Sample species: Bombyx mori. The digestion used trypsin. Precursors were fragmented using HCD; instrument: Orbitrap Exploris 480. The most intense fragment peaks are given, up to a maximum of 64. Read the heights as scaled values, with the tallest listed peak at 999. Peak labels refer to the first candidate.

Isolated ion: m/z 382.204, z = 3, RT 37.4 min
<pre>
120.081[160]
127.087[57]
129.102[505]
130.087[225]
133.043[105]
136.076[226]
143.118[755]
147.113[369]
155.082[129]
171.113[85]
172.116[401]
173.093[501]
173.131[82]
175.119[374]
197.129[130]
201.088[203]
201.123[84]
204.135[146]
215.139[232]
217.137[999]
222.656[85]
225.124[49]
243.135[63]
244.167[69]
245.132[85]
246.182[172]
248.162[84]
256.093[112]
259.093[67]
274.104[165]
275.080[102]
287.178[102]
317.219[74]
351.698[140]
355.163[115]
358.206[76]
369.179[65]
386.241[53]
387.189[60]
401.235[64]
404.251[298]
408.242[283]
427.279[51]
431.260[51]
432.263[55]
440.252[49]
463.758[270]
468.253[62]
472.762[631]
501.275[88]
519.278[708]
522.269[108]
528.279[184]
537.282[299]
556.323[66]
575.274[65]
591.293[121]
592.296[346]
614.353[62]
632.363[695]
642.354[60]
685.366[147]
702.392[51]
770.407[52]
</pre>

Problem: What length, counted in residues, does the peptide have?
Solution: 9 amino acid residues.

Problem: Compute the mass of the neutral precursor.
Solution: 1143.590 Da, from (m/z − 1.00728) × 3.

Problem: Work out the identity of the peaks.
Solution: 173.09 a2, 175.12 y1, 201.09 b2, 222.66 y3(2+), 287.18 y4(2+), 351.70 y5(2+), 408.24 y6(2+), 427.28 y3-NH3, 463.76 y7-H2O(2+), 472.76 y7(2+), 528.28 y8-H2O(2+), 537.28 y8(2+), 556.32 y4-NH3, 685.37 y5-NH3, 702.39 y5

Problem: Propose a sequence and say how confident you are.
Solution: AEEIEEIRR, very strong

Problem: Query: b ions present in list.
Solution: b2.